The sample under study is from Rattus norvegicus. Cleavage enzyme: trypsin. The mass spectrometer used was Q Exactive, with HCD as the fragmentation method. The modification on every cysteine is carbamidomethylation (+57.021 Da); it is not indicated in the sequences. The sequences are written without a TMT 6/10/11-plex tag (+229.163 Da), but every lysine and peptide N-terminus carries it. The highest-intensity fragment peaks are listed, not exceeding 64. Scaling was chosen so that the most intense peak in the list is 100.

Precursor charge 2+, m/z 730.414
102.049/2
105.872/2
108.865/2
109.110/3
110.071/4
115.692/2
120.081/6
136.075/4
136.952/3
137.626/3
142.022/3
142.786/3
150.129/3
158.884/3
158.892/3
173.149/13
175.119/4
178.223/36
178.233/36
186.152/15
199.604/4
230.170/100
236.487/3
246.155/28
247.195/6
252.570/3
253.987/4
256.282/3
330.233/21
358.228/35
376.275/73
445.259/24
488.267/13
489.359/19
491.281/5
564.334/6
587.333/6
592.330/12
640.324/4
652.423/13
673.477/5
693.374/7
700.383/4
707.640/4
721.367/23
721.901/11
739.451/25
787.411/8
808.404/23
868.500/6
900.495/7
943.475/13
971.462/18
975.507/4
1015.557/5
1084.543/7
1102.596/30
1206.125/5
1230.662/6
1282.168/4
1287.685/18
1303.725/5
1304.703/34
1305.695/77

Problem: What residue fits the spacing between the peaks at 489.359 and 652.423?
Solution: The gap amounts to 163.064; the matching residue is tyrosine (Y) at residue mass 163.063.

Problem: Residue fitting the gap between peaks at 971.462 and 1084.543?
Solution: Gap of 113.081 observed, consistent with residue mass 113.084 for leucine or isoleucine (L/I).

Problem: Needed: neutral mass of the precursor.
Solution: 1458.813 Da, where the mass equals 2 times (m/z − 1.00728).

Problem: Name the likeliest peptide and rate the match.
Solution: QSFESYLK, very strong, 99%

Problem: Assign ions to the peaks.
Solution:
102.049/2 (none)
105.872/2 (none)
108.865/2 (none)
109.110/3 (none)
110.071/4 (none)
115.692/2 (none)
120.081/6 (immonium F)
136.075/4 (immonium Y)
136.952/3 (none)
137.626/3 (none)
142.022/3 (none)
142.786/3 (none)
150.129/3 (none)
158.884/3 (none)
158.892/3 (none)
173.149/13 (none)
175.119/4 (none)
178.223/36 (none)
178.233/36 (none)
186.152/15 (none)
199.604/4 (none)
230.170/100 (whole tag)
236.487/3 (none)
246.155/28 (none)
247.195/6 (none)
252.570/3 (none)
253.987/4 (none)
256.282/3 (none)
330.233/21 (a1)
358.228/35 (b1)
376.275/73 (y1)
445.259/24 (b2)
488.267/13 (none)
489.359/19 (y2)
491.281/5 (none)
564.334/6 (a3)
587.333/6 (none)
592.330/12 (b3)
640.324/4 (none)
652.423/13 (y3)
673.477/5 (none)
693.374/7 (a4)
700.383/4 (none)
707.640/4 (none)
721.367/23 (b4)
721.901/11 (p-NH3++)
739.451/25 (y4)
787.411/8 (none)
808.404/23 (b5)
868.500/6 (y5)
900.495/7 (none)
943.475/13 (a6)
971.462/18 (b6)
975.507/4 (none)
1015.557/5 (y6)
1084.543/7 (b7)
1102.596/30 (y7)
1206.125/5 (none)
1230.662/6 (none)
1282.168/4 (none)
1287.685/18 (none)
1303.725/5 (none)
1304.703/34 (none)
1305.695/77 (none)
Probable second peptide in the scan: SGNVAELALK, charge 2, m/z 730.45; its peaks: b3 488.267, b4 587.333, y4 673.477, b6 787.411, b7 900.495